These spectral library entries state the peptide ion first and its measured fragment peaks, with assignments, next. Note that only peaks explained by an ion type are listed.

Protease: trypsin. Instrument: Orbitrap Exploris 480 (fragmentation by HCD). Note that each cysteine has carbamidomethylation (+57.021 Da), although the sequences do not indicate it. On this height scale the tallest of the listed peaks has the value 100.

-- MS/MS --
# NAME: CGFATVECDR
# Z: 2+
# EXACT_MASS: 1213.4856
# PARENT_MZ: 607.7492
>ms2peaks
120.08: 36 (imm F)
133.04: 19 (a1)
175.12: 100 (y1)
190.06: 11 (a2)
218.06: 58 (b2)
337.13: 13 (a3)
365.13: 71 (b3)
436.16: 8 (b4)
450.18: 14 (y3)
579.22: 31 (y4)
678.29: 34 (y5)
779.33: 74 (y6)
850.37: 88 (y7)
997.44: 33 (y8)
1054.46: 14 (y9)
Posterior probability: 99%

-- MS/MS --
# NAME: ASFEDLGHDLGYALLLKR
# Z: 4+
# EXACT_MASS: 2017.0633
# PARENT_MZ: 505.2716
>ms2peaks
102.06: 11 (imm E)
110.07: 9 (imm H)
120.08: 100 (imm F)
131.08: 36 (a2)
136.08: 36 (imm Y)
159.08: 26 (b2)
175.12: 20 (y1)
265.19: 7 (y4++)
288.14: 6 (b3-H2O)
321.74: 6 (y5++)
392.14: 9 (FED internal)
416.30: 22 (y3)
529.38: 25 (y4)
642.47: 14 (y5)
678.40: 11 (y12++)
713.51: 21 (y6)
792.44: 12 (y14++)
856.98: 8 (y15++)
933.59: 11 (y8)
1046.68: 6 (y9)
Posterior probability: 99%

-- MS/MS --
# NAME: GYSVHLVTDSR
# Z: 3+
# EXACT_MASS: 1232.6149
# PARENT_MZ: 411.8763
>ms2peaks
110.07: 27 (imm H)
136.08: 100 (imm Y)
175.12: 15 (y1)
193.10: 98 (a2)
221.09: 8 (b2)
262.15: 57 (y2)
306.15: 9 (SVH-H2O internal)
324.17: 22 (SVH internal)
414.22: 18 (y7++)
437.25: 11 (SVHL internal)
478.22: 19 (y4)
507.27: 11 (y9++)
577.30: 44 (y5)
690.38: 34 (y6)
827.44: 8 (y7)
Posterior probability: 90%

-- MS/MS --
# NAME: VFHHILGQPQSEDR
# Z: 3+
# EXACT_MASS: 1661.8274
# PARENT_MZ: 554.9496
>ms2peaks
101.07: 17 (imm Q)
110.07: 10 (imm H)
120.08: 11 (imm F)
175.12: 18 (y1)
186.09: 4 (GQ internal)
219.15: 12 (a2)
226.12: 12 (QP internal)
275.12: 5 (HH internal)
290.15: 10 (y2)
357.66: 11 (y6-NH3++)
366.17: 57 (y6++)
374.22: 9 (b6++)
384.20: 8 (b3)
419.19: 4 (y3)
466.76: 14 (b8++)
493.27: 6 (a4)
506.22: 36 (y4)
521.26: 22 (b4)
606.35: 5 (a5)
617.25: 9 (y5-NH3)
634.28: 9 (y5)
634.35: 17 (b5)
731.33: 100 (y6)
747.43: 14 (b6)
804.45: 14 (b7)
899.39: 9 (y8-NH3)
916.41: 9 (y8)
932.51: 23 (b8)
Posterior probability: 99%